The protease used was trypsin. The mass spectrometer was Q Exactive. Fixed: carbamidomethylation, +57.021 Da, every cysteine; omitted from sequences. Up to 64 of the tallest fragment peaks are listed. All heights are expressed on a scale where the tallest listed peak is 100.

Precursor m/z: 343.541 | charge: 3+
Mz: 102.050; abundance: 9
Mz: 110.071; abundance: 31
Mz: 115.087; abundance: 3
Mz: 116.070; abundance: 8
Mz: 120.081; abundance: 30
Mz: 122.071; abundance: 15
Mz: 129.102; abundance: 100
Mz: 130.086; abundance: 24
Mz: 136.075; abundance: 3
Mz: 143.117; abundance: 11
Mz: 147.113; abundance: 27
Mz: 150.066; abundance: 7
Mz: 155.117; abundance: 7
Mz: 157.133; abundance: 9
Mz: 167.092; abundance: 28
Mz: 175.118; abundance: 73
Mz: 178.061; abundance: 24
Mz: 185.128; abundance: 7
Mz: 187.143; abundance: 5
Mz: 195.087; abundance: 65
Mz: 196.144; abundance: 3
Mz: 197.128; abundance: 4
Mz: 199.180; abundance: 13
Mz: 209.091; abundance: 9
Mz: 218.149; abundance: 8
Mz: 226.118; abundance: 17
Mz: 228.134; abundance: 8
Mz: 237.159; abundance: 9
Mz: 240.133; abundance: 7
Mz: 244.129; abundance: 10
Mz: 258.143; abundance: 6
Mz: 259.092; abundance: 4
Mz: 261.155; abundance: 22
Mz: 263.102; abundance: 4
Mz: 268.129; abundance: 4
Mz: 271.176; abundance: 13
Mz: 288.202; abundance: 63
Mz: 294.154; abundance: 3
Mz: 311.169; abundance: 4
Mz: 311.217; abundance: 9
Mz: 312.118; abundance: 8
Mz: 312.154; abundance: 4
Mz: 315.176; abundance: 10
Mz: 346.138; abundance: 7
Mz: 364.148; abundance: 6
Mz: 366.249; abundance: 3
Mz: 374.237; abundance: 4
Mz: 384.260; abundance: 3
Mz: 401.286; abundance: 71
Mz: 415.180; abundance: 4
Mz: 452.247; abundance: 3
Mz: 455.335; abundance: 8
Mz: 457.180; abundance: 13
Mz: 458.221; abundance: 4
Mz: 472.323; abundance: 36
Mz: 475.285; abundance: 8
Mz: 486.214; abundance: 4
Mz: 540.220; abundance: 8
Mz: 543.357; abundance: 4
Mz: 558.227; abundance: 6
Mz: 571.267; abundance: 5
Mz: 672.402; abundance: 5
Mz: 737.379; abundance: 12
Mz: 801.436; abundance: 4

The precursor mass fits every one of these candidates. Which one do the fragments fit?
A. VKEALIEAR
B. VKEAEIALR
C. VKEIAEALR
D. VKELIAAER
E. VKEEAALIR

It is E, VKEEAALIR.

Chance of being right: 0.98
Annotation: y1 at 175.118, y2 at 288.202, y3 at 401.286, y4 at 472.323, y5 at 543.357, y6 at 672.402, y7 at 801.436, y2-NH3 at 271.176, y3-NH3 at 384.260, int. KEEA at 458.221